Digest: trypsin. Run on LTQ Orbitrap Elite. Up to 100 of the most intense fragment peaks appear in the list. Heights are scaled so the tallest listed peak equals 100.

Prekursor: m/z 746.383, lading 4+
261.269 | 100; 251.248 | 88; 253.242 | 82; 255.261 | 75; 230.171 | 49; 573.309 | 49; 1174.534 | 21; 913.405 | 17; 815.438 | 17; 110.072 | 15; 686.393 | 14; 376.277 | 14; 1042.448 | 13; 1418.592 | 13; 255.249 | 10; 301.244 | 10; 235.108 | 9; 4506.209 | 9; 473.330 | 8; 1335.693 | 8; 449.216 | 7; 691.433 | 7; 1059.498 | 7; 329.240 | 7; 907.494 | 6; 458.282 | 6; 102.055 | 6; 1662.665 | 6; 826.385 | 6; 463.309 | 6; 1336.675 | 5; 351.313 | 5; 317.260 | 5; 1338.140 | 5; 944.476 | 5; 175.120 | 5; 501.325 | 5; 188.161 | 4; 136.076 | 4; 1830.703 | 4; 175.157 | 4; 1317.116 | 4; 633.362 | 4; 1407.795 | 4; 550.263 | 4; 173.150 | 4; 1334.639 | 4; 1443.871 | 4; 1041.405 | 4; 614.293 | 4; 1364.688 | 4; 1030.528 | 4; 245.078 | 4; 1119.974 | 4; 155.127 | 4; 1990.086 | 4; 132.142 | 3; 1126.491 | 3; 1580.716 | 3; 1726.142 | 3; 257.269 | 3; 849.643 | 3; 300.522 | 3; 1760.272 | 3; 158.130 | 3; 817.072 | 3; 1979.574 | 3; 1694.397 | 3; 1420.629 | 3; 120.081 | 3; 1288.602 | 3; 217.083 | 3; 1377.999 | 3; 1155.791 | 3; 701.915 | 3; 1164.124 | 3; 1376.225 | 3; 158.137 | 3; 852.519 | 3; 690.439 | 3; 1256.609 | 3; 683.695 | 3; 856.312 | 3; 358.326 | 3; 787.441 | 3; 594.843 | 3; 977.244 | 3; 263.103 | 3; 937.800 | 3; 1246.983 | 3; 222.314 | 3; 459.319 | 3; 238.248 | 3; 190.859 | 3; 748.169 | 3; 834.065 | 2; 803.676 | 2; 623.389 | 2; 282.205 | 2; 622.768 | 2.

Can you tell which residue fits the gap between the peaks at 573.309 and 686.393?
Subtraction gives 113.084, which matches the residue mass of leucine or isoleucine (L/I) (113.084).

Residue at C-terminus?
Residue: lysine (K).

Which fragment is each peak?
y1 +K(tmt) 376.277, b1 +(tmt)-V 329.240, b2 +E 458.282, b3 +D 573.309, b4 +L 686.393, b5 +E 815.438, b6 +E 944.476, b7 +D 1059.498, b8 +D 1174.534, b10 +ED 1418.592, b12 +ED 1662.665, a1 301.244, a5 787.441, imm E 102.055, cleaved tag 230.171

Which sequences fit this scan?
{"(tmt)-VEDLEEDDEDEDK(tmt)DK(tmt)DK(tmt)": "99%"}

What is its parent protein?
Heat shock protein 90 (hsp90-2, C0Z203), residues 250 to 266; number of other genes with the same peptide: 2.